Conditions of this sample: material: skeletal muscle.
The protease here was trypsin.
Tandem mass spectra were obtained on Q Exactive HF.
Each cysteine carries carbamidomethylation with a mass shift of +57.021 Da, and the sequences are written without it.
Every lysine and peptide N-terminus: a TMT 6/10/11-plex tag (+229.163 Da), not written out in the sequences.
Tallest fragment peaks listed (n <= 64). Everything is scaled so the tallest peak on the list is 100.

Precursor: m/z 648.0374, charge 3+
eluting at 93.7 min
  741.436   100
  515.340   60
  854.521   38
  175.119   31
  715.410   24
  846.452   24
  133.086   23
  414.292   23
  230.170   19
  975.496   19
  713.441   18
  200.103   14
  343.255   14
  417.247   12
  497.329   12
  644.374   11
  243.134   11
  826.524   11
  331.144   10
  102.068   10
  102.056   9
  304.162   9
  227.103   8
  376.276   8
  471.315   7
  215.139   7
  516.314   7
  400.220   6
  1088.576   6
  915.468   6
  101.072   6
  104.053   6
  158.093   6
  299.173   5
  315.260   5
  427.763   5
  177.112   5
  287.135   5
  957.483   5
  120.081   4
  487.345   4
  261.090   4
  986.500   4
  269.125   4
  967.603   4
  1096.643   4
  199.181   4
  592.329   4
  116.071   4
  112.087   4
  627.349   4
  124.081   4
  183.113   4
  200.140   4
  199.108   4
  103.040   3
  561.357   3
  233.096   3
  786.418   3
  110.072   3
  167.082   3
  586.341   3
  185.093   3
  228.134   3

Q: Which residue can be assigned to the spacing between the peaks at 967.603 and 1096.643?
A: That is a gap of 129.040, so it matches glutamate (E) (residue mass 129.043).

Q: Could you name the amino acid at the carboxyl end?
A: Arginine, written R.

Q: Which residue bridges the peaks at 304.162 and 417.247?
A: A gap of 113.085 fits leucine or isoleucine (L/I), residue mass 113.084.

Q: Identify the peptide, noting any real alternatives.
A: LATPELLEMAQVLER, probability 99%

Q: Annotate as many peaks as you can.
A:
| m/z | ion |
|---|---|
| 101.072 | imm(Q) |
| 102.056 | imm(E) |
| 104.053 | imm(M) |
| 112.087 | imm(R-NH3) |
| 158.093 | y1-NH3 |
| 175.119 | y1 |
| 199.108 | internal-TP |
| 200.103 | internal-AQ |
| 200.140 | internal-QV-CO |
| 215.139 | internal-EL-CO |
| 227.103 | internal-PE |
| 228.134 | internal-QV |
| 230.170 | whole tag |
| 233.096 | internal-EM-CO |
| 243.134 | internal-EL |
| 261.090 | internal-EM |
| 287.135 | y2-NH3 |
| 299.173 | internal-AQV |
| 304.162 | y2 |
| 315.260 | a1 |
| 331.144 | internal-MAQ |
| 343.255 | b1 |
| 400.220 | y3-NH3 |
| 414.292 | b2 |
| 417.247 | y3 |
| 487.345 | a3 |
| 497.329 | b3-H2O |
| 515.340 | b3 |
| 516.314 | y4 |
| 592.329 | y10-H2O^2 |
| 627.349 | y5-NH3 |
| 644.374 | y5 |
| 713.441 | a5 |
| 715.410 | y6 |
| 741.436 | b5 |
| 826.524 | a6 |
| 846.452 | y7 |
| 854.521 | b6 |
| 957.483 | y8-H2O |
| 967.603 | b7 |
| 975.496 | y8 |
| 1088.576 | y9 |
| 1096.643 | b8 |

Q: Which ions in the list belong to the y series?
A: y1, y2, y3, y4, y5, y6, y7, y8 and y9.

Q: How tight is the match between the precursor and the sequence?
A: The calculated m/z comes out at 648.0342, for an error of +4.9 ppm.

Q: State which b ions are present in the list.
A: b1, b2, b3, b5, b6, b7 and b8.

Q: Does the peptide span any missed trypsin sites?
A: None.